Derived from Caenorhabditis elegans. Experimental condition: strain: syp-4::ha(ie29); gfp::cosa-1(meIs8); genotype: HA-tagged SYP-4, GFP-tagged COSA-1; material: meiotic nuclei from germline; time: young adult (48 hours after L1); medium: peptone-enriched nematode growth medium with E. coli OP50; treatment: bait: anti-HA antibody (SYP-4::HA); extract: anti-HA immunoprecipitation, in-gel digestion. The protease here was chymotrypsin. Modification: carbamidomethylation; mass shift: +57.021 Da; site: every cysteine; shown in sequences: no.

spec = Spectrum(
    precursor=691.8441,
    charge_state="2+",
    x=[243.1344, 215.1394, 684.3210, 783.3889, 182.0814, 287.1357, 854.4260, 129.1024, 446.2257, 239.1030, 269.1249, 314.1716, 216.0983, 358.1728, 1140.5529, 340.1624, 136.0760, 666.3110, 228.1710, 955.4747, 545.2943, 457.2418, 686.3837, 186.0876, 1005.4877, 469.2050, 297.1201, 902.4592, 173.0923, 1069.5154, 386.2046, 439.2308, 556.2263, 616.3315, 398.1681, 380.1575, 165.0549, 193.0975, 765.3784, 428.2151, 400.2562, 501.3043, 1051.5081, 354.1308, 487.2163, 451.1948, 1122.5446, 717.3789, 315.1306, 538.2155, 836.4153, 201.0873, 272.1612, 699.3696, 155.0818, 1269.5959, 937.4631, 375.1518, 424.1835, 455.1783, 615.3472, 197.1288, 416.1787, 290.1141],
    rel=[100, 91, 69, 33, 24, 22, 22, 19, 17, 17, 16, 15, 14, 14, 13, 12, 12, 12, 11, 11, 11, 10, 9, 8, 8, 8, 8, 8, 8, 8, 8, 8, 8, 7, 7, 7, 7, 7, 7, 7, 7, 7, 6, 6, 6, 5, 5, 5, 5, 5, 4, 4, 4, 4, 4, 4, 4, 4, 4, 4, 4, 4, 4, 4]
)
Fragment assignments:
ion	m/z
y1	182.0814
y2	239.1030
y3	354.1308
y4	455.1783
y5	556.2263
y6	684.3210
y7	783.3889
y8	854.4260
y9	955.4747
y10	1069.5154
y11	1140.5529
y12	1269.5959
b2	243.1344
b3	314.1716
b4	428.2151
b7	699.3696
y5-H2O	538.2155
y6-H2O	666.3110
y7-H2O	765.3784
y8-H2O	836.4153
y9-H2O	937.4631
y10-H2O	1051.5081
y11-H2O	1122.5446
a2	215.1394
internal TA-H2O	155.0818
internal TA	173.0923
internal AN	186.0876
internal EA	201.0873
internal NT	216.0983
internal VK	228.1710
internal ANT-H2O	269.1249
internal TAV	272.1612
internal ANT	287.1357
internal EAN-H2O	297.1201
internal EAN	315.1306
internal ANTA	358.1728
internal TTDG	375.1518
internal NTAV	386.2046
internal TAVK	400.2562
internal EANT	416.1787
internal KTTD	446.2257
Imm-Y	136.0760
Candidate: IEANTAVKTTDGY [high, 99%]
Modifications: none | Elemental formula: C59H95N15O23 | Error: +0.8 ppm | Matched intensity: 79% | Cleavages seen: 12 of 12 | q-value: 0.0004 | Protein: Small ribosomal subunit protein eS1 (rps-3A, P48154) | Position in protein: 119-131